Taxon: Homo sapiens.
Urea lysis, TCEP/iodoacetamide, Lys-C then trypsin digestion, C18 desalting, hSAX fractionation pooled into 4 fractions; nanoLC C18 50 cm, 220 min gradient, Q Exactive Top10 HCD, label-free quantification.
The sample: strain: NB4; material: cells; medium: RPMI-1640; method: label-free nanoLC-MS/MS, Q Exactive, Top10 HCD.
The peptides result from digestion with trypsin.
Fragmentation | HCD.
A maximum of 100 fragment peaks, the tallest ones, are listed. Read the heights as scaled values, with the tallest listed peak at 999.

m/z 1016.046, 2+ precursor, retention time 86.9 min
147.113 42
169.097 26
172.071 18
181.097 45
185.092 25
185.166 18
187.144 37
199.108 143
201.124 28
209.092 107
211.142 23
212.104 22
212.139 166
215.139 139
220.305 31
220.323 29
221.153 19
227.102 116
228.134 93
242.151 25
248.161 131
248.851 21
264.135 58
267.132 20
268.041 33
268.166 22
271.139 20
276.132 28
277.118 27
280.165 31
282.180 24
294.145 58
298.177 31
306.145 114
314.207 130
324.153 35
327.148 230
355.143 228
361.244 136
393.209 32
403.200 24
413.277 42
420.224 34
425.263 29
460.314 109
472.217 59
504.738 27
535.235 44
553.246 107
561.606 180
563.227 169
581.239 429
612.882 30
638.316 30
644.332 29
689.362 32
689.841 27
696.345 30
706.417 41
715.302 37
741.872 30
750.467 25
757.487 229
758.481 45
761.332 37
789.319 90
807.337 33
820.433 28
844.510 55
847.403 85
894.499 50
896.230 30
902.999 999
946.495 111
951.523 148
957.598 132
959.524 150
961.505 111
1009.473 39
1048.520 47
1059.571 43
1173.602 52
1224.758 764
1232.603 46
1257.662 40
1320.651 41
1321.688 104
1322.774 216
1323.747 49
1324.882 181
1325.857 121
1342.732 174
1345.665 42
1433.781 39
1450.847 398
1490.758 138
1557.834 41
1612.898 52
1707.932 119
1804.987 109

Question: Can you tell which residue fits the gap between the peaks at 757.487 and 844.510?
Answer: The difference is 87.023, which corresponds to serine (S), residue mass 87.032.

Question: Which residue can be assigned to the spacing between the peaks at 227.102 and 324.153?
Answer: The peaks are 97.051 apart, matching proline (P) with residue mass 97.053.

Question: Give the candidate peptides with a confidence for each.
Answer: EPPPC[Carbamidomethyl]PEPGILSPSIVLTK
Match probability: 99%

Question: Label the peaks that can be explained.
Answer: 147.113 y1 | 185.092 int(SP) | 187.144 int(LT-28) | 199.108 a2 | 201.124 int(LS) | 209.092 b2-18 | 215.139 int(LT) | 227.102 b2 | 248.161 y2 | 268.166 int(PGI) | 280.165 int(LSP-18) | 298.177 int(LSP) | 306.145 b3-18 | 314.207 int(ILS) | 324.153 b3 | 355.143 int(PPC[Carbamidomethyl]) | 361.244 y3 | 403.200 b4-18 | 413.277 int(SIVL) | 460.314 y4 | 553.246 a5 | 563.227 b5-18 | 581.239 b5 | 612.882 y12^2+ | 757.487 y7 | 789.319 b7-18 | 807.337 b7 | 844.510 y8 | 902.999 y17^2+ | 951.523 y18^2+ | 957.598 y9 | 1224.758 y12 | 1450.847 y14 | 1707.932 y16 | 1804.987 y17

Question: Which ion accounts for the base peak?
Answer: The signal at m/z 902.999 corresponds to y17^2+, namely the last 17 residues (PPCPEPGILSPSIVLTK), charge 2+.

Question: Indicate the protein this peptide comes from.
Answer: Phosphatidylinositol 3,4,5-trisphosphate 5-phosphatase 1 (INPP5D, Q92835), residues 1046 to 1064.